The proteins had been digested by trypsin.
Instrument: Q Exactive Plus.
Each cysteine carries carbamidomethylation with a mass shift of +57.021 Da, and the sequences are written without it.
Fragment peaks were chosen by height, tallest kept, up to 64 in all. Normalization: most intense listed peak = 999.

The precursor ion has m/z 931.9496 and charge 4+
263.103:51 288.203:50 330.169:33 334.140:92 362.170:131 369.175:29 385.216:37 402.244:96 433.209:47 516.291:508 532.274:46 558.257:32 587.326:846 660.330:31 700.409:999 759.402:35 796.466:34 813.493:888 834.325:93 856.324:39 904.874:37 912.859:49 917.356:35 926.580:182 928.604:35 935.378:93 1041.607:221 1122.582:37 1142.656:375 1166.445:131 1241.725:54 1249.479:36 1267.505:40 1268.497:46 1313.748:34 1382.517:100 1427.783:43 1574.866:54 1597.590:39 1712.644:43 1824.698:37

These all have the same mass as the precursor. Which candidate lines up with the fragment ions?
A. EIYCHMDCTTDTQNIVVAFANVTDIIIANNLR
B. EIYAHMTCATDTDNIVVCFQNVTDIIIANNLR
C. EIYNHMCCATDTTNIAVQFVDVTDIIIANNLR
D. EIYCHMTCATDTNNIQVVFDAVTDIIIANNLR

D
Totals of matched b and y ions: 11 for A, 10 for B, 13 for C and 20 for D.

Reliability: very high
Assignments:
m/z 263.103: internal FD
m/z 288.203: y_2
m/z 334.140: internal FDA
m/z 362.170: internal VFD
m/z 385.216: y_3-NH3
m/z 402.244: y_3
m/z 433.209: internal VFDA
m/z 516.291: y_4
m/z 587.326: y_5
m/z 700.409: y_6
m/z 796.466: y_7-NH3
m/z 813.493: y_7
m/z 834.325: b_6
m/z 856.324: b_14^2+
m/z 912.859: b_15^2+
m/z 917.356: b_7-H2O
m/z 926.580: y_8
m/z 935.378: b_7
m/z 1041.607: y_9
m/z 1142.656: y_10
m/z 1166.445: b_9
m/z 1241.725: y_11
m/z 1249.479: b_10-H2O
m/z 1267.505: b_10
m/z 1268.497: b_10 iso1
m/z 1382.517: b_11
m/z 1427.783: y_13
m/z 1574.866: y_14
m/z 1597.590: b_13